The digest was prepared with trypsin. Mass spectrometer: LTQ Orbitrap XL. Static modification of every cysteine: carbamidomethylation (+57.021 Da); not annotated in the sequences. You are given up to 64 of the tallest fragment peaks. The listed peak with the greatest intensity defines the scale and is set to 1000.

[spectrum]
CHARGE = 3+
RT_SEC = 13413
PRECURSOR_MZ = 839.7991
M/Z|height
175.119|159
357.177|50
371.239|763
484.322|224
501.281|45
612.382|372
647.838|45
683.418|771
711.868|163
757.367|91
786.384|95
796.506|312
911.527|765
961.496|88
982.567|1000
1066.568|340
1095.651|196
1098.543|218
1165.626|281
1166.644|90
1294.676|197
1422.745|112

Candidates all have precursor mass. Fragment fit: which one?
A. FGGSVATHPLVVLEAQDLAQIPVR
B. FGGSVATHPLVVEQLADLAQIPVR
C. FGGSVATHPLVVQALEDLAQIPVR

It is B, FGGSVATHPLVVEQLADLAQIPVR. b and y ions matched: 10 for A, 16 for B and 10 for C.

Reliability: 0.99
Marked peaks: y9 (982.57) | y6 (683.42) | y8 (911.53) | y3 (371.24) | y5 (612.38) | b11 (1066.57) | y7 (796.51) | b12 (1165.63) | y4 (484.32) | b13 (1294.68) | y10 (1095.65) | b14^2+ (711.87) | y1 (175.12) | b14 (1422.75) | b8 (757.37) | internal-VEQ (357.18) | b13^2+ (647.84)